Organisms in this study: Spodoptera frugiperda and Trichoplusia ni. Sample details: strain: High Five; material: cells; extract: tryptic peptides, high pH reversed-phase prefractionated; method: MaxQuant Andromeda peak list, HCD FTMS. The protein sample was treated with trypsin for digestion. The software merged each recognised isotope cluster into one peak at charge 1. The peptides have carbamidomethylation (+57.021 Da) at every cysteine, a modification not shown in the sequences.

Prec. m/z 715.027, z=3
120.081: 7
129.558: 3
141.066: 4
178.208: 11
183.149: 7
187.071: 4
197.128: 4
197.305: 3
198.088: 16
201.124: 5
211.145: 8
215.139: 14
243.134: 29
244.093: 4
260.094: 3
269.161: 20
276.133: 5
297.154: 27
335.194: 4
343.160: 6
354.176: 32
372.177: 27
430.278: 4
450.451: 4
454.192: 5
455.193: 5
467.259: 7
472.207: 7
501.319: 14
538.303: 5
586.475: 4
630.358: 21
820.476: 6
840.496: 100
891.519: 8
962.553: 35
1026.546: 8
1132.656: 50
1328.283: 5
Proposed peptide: DAFQLDLENAGEPLEALAAR
P(correct): 0.90
PTMs: none
Chemical formula: C93H147N25O33
Share of listed intensity explained: 31%
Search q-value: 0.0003
Stretches of unproven order: D1-A2, F3-A10, G11-E12, P13-L14, L17-R20
What each peak is: {"F immonium": 120.08, "b2": 187.07, "y4": 430.28, "DLEN internal": 472.21, "y5": 501.32, "y6": 630.36, "y8": 840.50, "y10": 1026.55}